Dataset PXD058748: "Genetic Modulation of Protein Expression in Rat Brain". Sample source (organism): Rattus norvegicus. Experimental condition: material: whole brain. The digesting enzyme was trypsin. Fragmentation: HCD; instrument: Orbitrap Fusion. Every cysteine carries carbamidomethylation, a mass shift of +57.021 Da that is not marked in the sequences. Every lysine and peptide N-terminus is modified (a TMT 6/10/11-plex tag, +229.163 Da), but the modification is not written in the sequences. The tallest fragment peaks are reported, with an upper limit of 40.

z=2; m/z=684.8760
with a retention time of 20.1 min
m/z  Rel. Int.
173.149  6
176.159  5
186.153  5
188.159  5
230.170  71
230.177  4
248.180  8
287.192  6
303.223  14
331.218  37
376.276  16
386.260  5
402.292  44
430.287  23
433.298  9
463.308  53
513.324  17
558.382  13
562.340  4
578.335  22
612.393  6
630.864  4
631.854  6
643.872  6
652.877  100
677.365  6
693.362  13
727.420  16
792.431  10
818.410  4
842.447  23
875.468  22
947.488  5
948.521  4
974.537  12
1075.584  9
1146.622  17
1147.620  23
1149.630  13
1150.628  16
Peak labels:
- 376.28: y1
- 463.31: y2
- 578.34: y3
- 693.36: y4
- 792.43: y5
- 331.22: b1
- 430.29: b2
- 875.47: y6-CH4SO
- 974.54: y7-CH4SO
- 513.32: b3-CH4SO
- 612.39: b4-CH4SO
- 727.42: b5-CH4SO
- 842.45: b6-CH4SO
- 303.22: a1
- 402.29: a2
- 652.88: precursor-CH4SO^2+
- 230.17: whole tag
Possible identities:
* TVM(+15.99)VDDSK (almost certain)
Calculated monoisotopic mass: 1367.7372 Da; Mass error: +0.2 ppm; Share of listed intensity explained: 73%; Cleavages seen: 7 of 7; Source protein: Talin 2 (Tln2, D3ZA84)